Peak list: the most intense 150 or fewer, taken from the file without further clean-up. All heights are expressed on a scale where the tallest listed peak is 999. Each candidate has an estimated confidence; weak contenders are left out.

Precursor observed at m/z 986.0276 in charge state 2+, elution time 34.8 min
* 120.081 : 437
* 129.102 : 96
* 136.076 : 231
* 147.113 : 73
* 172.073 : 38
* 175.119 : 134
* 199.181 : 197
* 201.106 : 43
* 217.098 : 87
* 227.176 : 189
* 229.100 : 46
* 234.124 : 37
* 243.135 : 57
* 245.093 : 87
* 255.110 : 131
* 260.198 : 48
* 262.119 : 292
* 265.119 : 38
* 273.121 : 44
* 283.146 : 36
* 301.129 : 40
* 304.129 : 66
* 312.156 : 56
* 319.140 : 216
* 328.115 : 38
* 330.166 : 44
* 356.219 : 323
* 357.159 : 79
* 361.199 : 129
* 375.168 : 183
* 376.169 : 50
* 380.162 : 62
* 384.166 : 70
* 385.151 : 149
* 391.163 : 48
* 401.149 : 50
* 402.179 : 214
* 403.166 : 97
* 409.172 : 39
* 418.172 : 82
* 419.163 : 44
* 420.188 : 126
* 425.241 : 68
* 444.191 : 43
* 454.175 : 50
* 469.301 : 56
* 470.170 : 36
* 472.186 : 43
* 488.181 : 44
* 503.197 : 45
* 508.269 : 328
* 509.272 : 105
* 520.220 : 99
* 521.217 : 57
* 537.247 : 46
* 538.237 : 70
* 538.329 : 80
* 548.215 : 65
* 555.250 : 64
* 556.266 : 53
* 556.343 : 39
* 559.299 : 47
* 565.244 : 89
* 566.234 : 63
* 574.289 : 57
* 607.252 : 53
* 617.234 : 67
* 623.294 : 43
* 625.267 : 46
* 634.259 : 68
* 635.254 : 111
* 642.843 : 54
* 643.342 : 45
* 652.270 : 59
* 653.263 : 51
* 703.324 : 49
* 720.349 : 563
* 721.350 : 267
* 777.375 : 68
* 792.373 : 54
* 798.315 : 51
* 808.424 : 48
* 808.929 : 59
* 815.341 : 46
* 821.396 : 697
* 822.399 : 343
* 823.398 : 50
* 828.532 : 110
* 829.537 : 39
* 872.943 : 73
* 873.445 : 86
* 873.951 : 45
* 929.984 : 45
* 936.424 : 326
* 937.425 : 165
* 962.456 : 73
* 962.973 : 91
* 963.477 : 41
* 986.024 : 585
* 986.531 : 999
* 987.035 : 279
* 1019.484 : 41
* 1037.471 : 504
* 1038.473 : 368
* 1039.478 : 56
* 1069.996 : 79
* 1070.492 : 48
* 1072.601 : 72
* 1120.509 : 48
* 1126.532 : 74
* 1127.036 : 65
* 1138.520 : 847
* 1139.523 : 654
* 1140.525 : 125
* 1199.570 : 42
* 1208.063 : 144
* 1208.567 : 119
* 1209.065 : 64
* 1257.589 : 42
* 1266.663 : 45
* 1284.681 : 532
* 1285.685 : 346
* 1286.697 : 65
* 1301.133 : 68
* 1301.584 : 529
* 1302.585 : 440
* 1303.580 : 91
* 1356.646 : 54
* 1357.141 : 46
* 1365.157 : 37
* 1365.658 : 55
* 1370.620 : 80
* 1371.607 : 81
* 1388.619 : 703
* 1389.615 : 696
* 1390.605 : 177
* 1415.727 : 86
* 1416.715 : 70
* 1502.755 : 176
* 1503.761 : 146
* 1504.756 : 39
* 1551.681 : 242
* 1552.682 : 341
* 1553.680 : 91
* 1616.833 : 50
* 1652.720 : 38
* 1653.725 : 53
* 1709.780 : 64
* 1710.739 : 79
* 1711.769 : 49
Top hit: IIEISMPDEDGRLEILK
Probability: 99%
Modified residues: none
Chemical formula: C86H147N21O29S
Precursor error: +0.6 ppm
Share of listed intensity explained: 24%
Bond coverage: 10 of 16
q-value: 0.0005
Protein: Proteasome-activating nucleotidase (pan, Q6LWR0)
Position in protein: 313-329
Precursor neutral mass: 1970.041 Da
Peak identities: 129.10 [y1-H2O]; 147.11 [y1]; 199.18 [a2]; 227.18 [b2]; 260.20 [y2]; 356.22 [b3]; 469.30 [b4]; 538.33 [b5-H2O]; 642.84 [y11^2]; 643.34 [y11^2 M+1]; 808.42 [y14^2]; 808.93 [y14^2 M+1]; 828.53 [y7]; 829.54 [y7 M+1]; 872.94 [y15^2]; 873.45 [y15^2 M+1]; 873.95 [y15^2 M+2]; 986.02 [precursor^2]; 986.53 [precursor^2 M+1]; 987.04 [precursor^2 M+2]; 1072.60 [y9]; 1266.66 [y11-H2O]; 1284.68 [y11]; 1285.69 [y11 M+1]; 1286.70 [y11 M+2]; 1356.65 [b12]; 1415.73 [y12]; 1502.76 [y13]; 1503.76 [y13 M+1]; 1504.76 [y13 M+2]
Likely interfering peptide: FNGTYSYTTDTPDFWR [z=2] - 175.12 [y1]; 262.12 [b2]; 319.14 [b3]; 361.20 [y2]; 420.19 [b4]; 508.27 [y3]; 623.29 [y4]; 720.35 [y5]; 821.40 [y6]; 936.42 [y7]; 1037.47 [y8]; 1138.52 [y9]; 1301.58 [y10]; 1388.62 [y11]; 1551.68 [y12]; 1652.72 [y13]

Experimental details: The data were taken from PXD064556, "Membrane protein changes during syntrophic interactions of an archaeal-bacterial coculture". Organisms in this study: Nitratidesulfovibrio vulgaris str. Hildenborough and Methanococcus maripaludis S2. Sample details: treatment: monoculture; material: whole cells; medium: CCMA medium, anaerobic, 37 °C; time: stationary phase. Digest: trypsin. Run on Orbitrap Exploris 480, fragmented with HCD.